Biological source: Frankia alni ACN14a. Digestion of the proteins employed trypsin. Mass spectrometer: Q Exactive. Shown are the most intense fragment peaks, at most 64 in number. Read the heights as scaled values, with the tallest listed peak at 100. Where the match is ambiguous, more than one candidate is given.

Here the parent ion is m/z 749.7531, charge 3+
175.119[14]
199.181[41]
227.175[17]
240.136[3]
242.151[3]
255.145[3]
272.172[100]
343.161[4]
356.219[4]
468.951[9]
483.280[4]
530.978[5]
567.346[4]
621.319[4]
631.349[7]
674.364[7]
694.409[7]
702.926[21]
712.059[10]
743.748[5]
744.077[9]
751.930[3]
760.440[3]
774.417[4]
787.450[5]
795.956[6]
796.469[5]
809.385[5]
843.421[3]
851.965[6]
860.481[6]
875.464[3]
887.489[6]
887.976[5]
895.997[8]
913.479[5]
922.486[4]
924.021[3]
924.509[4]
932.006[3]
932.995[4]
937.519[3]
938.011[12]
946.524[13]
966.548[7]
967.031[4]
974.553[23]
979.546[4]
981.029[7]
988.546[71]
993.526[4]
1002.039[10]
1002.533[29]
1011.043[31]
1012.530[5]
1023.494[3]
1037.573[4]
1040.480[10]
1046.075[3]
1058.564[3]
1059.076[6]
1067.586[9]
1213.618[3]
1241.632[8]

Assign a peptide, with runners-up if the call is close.
IIETAEADLGRIPPLRTEPR
Est. probability: 0.99

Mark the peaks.
- y1, 175.119
- a2, 199.181
- b2, 227.175
- y2-NH3, 255.145
- y2, 272.172
- b3, 356.219
- y8(2+), 483.280
- y17(3+), 631.349
- y18(3+), 674.364
- y12-NH3(2+), 694.409
- y12(2+), 702.926
- y19(3+), 712.059
- precursor-H2O(3+), 743.748
- precursor-NH3(3+), 744.077
- y13-NH3(2+), 751.930
- y13(2+), 760.440
- y14-NH3(2+), 787.450
- y14(2+), 795.956
- y15-NH3(2+), 851.965
- y15(2+), 860.481
- y16-NH3(2+), 887.489
- y16(2+), 895.997
- b17(2+), 924.021
- y17-H2O(2+), 937.519
- y17-NH3(2+), 938.011
- y17(2+), 946.524
- b18-H2O(2+), 979.546
- b18(2+), 988.546
- y18-H2O(2+), 1002.039
- y18-NH3(2+), 1002.533
- y18(2+), 1011.043
- y19-NH3(2+), 1059.076
- y19(2+), 1067.586